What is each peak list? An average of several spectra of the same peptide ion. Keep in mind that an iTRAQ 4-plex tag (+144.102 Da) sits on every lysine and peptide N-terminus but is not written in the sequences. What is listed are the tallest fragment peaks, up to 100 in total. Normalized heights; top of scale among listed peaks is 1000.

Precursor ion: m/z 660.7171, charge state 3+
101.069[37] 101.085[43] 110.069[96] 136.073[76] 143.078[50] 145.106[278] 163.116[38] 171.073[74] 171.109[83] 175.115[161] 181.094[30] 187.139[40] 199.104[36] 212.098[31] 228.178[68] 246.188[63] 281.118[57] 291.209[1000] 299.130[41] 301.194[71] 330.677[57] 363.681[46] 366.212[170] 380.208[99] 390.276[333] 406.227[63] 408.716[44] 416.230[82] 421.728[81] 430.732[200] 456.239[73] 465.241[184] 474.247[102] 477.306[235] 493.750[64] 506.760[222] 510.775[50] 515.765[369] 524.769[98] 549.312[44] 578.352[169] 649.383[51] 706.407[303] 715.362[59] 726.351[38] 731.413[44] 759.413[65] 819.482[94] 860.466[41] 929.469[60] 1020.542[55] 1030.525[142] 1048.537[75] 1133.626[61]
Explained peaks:
- 145.106: intact tag
- 171.109: int(IG)
- 291.209: y1
- 330.677: b4(2+)
- 380.208: b5(2+)
- 390.276: y2
- 416.230: b2
- 421.728: b6-H2O(2+)
- 430.732: b6(2+)
- 465.241: b7-H2O(2+)
- 474.247: b7(2+)
- 477.306: y3
- 515.765: b8-H2O(2+)
- 524.769: b8(2+)
- 578.352: y4
- 649.383: y5
- 706.407: y6
- 731.413: a5
- 759.413: b5
- 819.482: y7
- 860.466: b6
- 929.469: b7-H2O
- 1020.542: a8
- 1030.525: b8-H2O
- 1048.537: b8
Sequence: DRPFVTSTIIGATSVK
Confidence: 99%
Not ruled out: none
Mods: only the fixed ones
Theoretical neutral mass: 1979.1295 Da
Matched intensity: 69%
Residues the ladder does not order: D1-R2, P3-F4

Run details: organism=Arabidopsis thaliana. Peptides were fragmented with HCD.